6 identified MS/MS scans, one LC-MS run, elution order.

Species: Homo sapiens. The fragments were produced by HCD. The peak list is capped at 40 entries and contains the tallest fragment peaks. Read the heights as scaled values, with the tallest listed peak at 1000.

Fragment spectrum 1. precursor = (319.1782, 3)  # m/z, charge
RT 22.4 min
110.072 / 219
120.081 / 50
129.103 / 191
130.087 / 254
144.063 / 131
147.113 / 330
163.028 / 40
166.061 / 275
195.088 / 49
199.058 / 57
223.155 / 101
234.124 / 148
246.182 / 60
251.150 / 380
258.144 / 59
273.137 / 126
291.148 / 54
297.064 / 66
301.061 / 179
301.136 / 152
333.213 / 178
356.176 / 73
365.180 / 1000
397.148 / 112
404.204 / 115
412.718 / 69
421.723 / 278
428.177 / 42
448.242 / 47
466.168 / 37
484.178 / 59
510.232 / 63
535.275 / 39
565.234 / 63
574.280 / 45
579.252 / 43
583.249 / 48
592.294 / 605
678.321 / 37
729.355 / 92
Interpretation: IIHGSDSVK 99%
Precursor mass error: -0.7 ppm
Intensity explained: 69%
Matched peaks: y7²⁺ 365.180, y6 592.294, int. IH 251.150, y1 147.113, y8²⁺ 421.723, y1-NH3 130.087, imm. H 110.072, y1-H2O 129.103, y3 333.213, int. HGSD 397.148, int. IH-CO 223.155, y7 729.355, y7-H2O²⁺ 356.176, y8-H2O²⁺ 412.718, y2 246.182, int. HG 195.088, y4 448.242, y6-H2O 574.280, y5 535.275

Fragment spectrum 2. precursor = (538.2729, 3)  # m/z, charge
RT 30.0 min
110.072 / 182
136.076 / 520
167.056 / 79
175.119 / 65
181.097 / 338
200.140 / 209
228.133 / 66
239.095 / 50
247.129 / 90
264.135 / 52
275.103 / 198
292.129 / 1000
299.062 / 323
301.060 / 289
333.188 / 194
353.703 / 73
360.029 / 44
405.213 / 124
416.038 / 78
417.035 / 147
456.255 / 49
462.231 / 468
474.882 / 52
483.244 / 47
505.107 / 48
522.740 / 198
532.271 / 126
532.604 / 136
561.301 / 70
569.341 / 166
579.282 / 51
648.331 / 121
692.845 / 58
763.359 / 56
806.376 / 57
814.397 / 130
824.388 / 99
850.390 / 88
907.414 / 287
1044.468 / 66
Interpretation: (carb)-GKNLIHGSDSVESAR 99%
Precursor mass error: +0.2 ppm
Intensity explained: 38%
Organism: Homo sapiens
Matched peaks: y4 462.231, y9 907.414, y10²⁺ 522.740, y3 333.188, imm. H 110.072, b5 569.341, precursor-H2O³⁺ isotope 532.604, precursor-H2O³⁺ 532.271, y6 648.331, y8 850.390, b6²⁺ 353.703, y5 561.301, y10 1044.468, y1 175.119, y13²⁺ 692.845, y7 763.359, y11²⁺ 579.282, b4 456.255, b9²⁺ 483.244

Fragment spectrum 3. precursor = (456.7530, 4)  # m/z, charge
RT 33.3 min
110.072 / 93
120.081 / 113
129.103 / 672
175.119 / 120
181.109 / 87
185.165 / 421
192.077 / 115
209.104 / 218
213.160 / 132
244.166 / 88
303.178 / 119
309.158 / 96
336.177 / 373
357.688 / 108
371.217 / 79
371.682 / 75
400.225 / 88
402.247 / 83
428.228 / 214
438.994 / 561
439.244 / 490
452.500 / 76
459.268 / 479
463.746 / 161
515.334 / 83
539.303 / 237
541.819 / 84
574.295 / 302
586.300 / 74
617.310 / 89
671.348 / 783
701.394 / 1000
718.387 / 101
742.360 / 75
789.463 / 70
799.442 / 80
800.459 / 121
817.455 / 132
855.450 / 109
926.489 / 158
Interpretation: AHERTFLAVKPDGVQR 99%
Precursor mass error: +1.5 ppm
Intensity explained: 60%
Organism: Homo sapiens
Matched peaks: y6 671.348, y15⁴⁺ 438.994, y15⁴⁺ isotope 439.244, y4 459.268, y6²⁺ 336.177, y5 574.295, y14³⁺ 539.303, b2 209.104, b7²⁺ 428.228, b8²⁺ 463.746, b8 926.489, y1 175.119, y2 303.178, imm. F 120.081, b7 855.450, imm. H 110.072, y7²⁺ 400.225, a2 181.109, y10²⁺ 541.819, y3 402.247, y7 799.442, precursor-NH3⁴⁺ 452.500, b6 742.360, b6²⁺ 371.682

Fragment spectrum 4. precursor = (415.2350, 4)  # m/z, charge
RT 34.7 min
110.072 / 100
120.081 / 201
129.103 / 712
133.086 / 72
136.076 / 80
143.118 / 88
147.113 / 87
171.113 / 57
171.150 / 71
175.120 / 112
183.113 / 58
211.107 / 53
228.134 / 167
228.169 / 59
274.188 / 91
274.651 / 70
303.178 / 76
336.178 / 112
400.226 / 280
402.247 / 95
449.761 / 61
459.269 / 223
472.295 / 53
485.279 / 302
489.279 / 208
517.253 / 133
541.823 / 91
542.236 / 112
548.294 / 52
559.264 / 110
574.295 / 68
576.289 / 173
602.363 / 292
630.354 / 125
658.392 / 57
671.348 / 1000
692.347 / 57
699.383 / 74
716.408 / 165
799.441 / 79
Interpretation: (ac)-ERTFLAVKPDGVQR 90%
Precursor mass error: +9.7 ppm
Intensity explained: 51%
Organism: Homo sapiens
Matched peaks: y6 671.348, y9²⁺ 485.279, y7²⁺ 400.226, y4 459.269, imm. F 120.081, int. VQ 228.134, y6²⁺ 336.178, y1 175.120, y3 402.247, y10²⁺ 541.823, int. AV-CO 143.118, y7 799.441, y2 303.178, y5 574.295, y8²⁺ 449.761, int. VK 228.169, int. AV 171.113

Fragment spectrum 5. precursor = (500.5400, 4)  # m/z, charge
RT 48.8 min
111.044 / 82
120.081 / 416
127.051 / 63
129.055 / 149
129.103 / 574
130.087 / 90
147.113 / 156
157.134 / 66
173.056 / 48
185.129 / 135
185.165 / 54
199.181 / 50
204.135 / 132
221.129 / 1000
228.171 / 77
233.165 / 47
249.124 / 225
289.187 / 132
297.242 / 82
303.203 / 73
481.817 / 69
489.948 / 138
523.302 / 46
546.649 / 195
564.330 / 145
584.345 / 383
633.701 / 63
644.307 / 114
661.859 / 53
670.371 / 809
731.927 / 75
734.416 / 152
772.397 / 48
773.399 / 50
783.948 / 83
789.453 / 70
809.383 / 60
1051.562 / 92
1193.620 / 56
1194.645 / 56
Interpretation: TFLAVKPDGVQ(deam)RRLVGEI 90%
Precursor mass error: +2.3 ppm
Intensity explained: 61%
Organism: Homo sapiens
Matched peaks: a2 221.129, y12²⁺ 670.371, imm. F 120.081, y16³⁺ 584.345, b2 249.124, y15³⁺ 546.649, y13²⁺ 734.416, y10²⁺ 564.330, y13³⁺ 489.948, int. LA 185.129, y14²⁺ 783.948, int. VK 228.171, int. LA-CO 157.134, y12-NH3²⁺ 661.859, int. DG 173.056

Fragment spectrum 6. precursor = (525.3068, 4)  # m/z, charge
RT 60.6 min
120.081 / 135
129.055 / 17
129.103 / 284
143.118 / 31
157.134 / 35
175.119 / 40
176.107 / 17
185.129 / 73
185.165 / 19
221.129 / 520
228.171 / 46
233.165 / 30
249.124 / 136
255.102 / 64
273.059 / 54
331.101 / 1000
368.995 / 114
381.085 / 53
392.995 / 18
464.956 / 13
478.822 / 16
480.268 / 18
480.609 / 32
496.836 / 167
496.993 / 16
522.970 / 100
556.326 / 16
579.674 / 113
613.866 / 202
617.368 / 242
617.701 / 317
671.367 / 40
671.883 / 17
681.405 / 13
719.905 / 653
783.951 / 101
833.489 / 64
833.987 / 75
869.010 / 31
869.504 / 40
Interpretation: TFLAVKPDGVQ(deam)RRLVGEIV 90%
Precursor mass error: +1.7 ppm
Intensity explained: 58%
Organism: Homo sapiens
Matched peaks: y13²⁺ 719.905, a2 221.129, y17³⁺ isotope 617.701, y17³⁺ 617.368, y11²⁺ 613.866, b2 249.124, imm. F 120.081, y16³⁺ 579.674, y14²⁺ 783.951, y14³⁺ 522.970, y15²⁺ isotope 833.987, int. LA 185.129, y15²⁺ 833.489, int. VK 228.171, y16²⁺ isotope 869.504, int. LA-CO 157.134, y16²⁺ 869.010, y13³⁺ 480.268